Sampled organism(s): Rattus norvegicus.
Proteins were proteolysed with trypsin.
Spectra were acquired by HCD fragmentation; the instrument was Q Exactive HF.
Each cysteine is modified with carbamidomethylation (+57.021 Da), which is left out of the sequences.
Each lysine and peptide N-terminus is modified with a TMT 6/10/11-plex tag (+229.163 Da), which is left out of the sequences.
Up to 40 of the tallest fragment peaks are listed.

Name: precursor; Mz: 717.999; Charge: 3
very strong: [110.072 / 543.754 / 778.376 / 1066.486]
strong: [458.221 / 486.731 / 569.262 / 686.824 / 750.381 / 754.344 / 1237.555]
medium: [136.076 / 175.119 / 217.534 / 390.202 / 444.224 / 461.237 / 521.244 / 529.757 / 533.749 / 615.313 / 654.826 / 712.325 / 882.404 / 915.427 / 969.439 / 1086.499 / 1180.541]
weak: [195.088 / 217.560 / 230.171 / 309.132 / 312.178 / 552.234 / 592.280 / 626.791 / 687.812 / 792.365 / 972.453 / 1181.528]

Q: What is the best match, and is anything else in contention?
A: CAPGYHGNPSQGQPCHR, secure

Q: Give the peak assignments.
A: [(175.119, "y1"), (312.178, "y2"), (569.262, "y4"), (754.344, "y6"), (882.404, "y7"), (969.439, "y8"), (1066.486, "y9"), (533.749, "y9^2"), (1180.541, "y10"), (1237.555, "y11"), (687.812, "y12^2"), (390.202, "b1"), (461.237, "b2"), (615.313, "b4"), (778.376, "b5"), (915.427, "b6"), (458.221, "b6^2"), (972.453, "b7"), (486.731, "b7^2"), (1086.499, "b8"), (543.754, "b8^2"), (592.280, "b9^2"), (792.365, "b13^2"), (552.234, "y4-17"), (626.791, "b10-18^2"), (750.381, "a5"), (712.325, "precursor-17^3"), (195.088, "HG internal"), (309.132, "HGN internal"), (110.072, "imm H"), (136.076, "imm Y"), (230.171, "tag ion")]

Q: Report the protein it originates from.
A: Heparan sulfate proteoglycan 2 (Hspg2, F1LTJ5), residues 1265 to 1281.